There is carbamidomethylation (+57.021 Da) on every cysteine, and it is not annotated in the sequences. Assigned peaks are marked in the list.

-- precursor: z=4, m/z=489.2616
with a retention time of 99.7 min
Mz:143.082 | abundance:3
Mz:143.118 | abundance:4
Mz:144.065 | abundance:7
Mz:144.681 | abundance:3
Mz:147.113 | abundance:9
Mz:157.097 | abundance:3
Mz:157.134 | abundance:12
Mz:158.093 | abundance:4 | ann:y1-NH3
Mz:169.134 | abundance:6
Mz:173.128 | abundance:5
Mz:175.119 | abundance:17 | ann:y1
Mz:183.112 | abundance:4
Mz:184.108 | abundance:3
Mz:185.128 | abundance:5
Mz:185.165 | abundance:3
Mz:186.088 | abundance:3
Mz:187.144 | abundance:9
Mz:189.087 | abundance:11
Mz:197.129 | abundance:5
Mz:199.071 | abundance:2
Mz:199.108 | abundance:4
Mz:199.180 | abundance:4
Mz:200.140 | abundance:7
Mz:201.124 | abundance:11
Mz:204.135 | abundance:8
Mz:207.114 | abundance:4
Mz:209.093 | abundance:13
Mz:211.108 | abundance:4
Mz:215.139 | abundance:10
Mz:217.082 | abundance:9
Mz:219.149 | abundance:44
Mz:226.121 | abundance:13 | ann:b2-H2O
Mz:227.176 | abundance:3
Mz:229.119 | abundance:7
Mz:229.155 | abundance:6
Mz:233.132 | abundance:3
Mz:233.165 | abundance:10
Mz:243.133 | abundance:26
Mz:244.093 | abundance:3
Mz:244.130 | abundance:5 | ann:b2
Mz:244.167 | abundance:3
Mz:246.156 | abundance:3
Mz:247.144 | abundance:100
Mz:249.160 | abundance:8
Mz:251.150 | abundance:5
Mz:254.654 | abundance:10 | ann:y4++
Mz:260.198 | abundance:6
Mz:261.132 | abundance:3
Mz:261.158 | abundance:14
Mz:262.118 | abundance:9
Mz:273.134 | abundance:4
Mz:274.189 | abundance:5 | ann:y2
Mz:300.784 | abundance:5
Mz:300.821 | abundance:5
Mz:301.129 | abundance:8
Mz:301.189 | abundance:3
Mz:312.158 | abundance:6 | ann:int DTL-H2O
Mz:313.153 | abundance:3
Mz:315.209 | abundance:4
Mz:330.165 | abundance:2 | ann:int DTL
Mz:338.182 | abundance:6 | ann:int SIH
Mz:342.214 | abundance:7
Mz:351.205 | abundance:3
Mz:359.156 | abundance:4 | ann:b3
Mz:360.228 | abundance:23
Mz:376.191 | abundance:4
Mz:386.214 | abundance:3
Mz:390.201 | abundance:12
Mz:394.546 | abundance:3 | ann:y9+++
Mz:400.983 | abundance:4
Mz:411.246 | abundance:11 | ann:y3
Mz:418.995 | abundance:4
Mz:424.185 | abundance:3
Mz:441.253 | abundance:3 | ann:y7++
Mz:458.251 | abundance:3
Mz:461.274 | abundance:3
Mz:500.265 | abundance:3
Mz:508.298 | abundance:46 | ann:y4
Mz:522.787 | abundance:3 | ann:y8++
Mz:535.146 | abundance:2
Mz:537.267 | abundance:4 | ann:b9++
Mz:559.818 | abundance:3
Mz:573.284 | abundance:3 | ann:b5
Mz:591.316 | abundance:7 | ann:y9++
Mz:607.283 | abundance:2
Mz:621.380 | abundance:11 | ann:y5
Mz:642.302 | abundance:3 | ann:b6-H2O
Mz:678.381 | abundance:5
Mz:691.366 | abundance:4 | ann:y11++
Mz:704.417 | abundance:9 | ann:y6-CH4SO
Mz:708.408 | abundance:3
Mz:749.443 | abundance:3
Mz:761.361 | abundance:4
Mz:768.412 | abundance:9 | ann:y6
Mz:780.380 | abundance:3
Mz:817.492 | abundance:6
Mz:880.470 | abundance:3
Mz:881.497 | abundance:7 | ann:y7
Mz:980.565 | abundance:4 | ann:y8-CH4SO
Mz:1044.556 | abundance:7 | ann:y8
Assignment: DKDTLSIHYLM[+15.9949]LPHVR
P(correct): 99%
Chemical formula: C87H140N24O25S
Theoretical neutral mass: 1953.0142 Da
Share of listed intensity explained: 27%
Cleavages seen: 12 of 15
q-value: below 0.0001
Protein: Isoleucine--tRNA ligase, cytoplasmic (Iars1, F1LS86)
Taxon: Rattus norvegicus
Precursor neutral mass: 1953.017 Da
Order taken from the database: D1-K2, T4-L5, S6-I7

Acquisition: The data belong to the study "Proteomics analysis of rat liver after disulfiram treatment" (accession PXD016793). This one is from Rattus norvegicus. Sample details: strain: Sprague-Dawley; material: liver; treatment: none (standard diet alone); dose: 0 mg/kg body weight; medium: standard diet; time: 12 weeks. Proteins were proteolysed with trypsin. Instrument and fragmentation method: Q Exactive, HCD.